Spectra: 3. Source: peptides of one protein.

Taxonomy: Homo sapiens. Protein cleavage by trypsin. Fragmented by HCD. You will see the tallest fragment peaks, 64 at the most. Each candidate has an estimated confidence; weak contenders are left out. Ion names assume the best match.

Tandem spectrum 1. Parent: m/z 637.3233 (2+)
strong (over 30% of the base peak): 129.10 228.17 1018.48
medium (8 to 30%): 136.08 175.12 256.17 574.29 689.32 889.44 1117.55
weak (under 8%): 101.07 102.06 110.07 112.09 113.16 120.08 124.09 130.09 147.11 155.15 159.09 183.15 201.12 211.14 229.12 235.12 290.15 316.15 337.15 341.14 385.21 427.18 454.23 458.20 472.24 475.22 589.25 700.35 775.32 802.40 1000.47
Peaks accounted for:
101.07 → Q immonium
102.06 → E immonium
112.09 → R-17 immonium
129.10 → a1
175.12 → y1
201.12 → internal-SL
228.17 → a2
229.12 → internal-VE
256.17 → b2
290.15 → y2
316.15 → internal-VES
385.21 → b3
454.23 → b4-18
458.20 → y4-17
472.24 → b4
475.22 → y4
574.29 → y5
689.32 → y6
700.35 → b6
802.40 → y7
889.44 → y8
1000.47 → y9-18
1018.48 → y9
1117.55 → y10
ID: [+57.0215]-VVESLDVGQDR
Assignment confidence: 0.85
Alternatives: other (confidence 0.15)

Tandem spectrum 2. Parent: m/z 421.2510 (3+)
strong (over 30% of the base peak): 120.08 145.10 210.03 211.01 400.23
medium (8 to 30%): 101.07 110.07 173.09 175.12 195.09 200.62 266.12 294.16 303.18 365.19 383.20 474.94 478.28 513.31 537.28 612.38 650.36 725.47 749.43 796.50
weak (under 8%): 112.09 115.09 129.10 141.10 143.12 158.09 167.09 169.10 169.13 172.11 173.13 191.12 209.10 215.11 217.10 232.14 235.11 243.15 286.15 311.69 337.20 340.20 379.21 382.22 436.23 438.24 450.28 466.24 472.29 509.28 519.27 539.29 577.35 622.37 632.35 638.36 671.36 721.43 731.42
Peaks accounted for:
110.07 → H immonium
112.09 → R-17 immonium
141.10 → internal-PA-28
145.10 → a2
158.09 → y1-17
167.09 → internal-GH-28
169.10 → internal-PA
173.09 → b2
175.12 → y1
195.09 → internal-GH
200.62 → y4^2
209.10 → internal-HA
215.11 → y2-17
232.14 → y2
266.12 → internal-GHA
286.15 → y3-17
294.16 → internal-VGH
303.18 → y3
365.19 → internal-AVGH
379.21 → internal-GHAL
382.22 → y4-18
383.20 → y4-17
400.23 → y4
438.24 → a5
466.24 → b5
509.28 → a6
513.31 → y5
519.27 → b6-18
537.28 → b6
612.38 → y6
622.37 → a7
632.35 → b7-18
650.36 → b7
721.43 → a8
725.47 → y7
731.42 → b8-18
749.43 → b8
796.50 → y8
ID: TAVGHALVLPAGR
Assignment confidence: 0.99

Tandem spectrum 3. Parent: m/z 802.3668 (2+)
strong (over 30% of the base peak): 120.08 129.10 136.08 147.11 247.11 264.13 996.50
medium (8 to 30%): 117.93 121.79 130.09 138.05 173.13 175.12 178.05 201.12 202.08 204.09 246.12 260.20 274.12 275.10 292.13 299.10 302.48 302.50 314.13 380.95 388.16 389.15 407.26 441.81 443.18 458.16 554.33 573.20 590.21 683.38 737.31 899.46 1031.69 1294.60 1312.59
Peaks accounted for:
120.08 → F immonium
129.10 → y1-18
130.09 → y1-17
136.08 → Y immonium
147.11 → y1
202.08 → internal-NS
260.20 → y2
264.13 → a2
274.12 → b2-18
275.10 → b2-17
292.13 → b2
314.13 → internal-DPT
388.16 → b3-18
389.15 → b3-17
407.26 → y3
443.18 → internal-PTDE
554.33 → y4
590.21 → b5-18
683.38 → y5
737.31 → internal-PTDEFF
899.46 → y7
996.50 → y8
1294.60 → y11-18
1312.59 → y11
ID: QYNSDPTDEFFLK
Assignment confidence: 0.99

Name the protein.
Collagen alpha-3(VI) chain (COL6A3, P12111).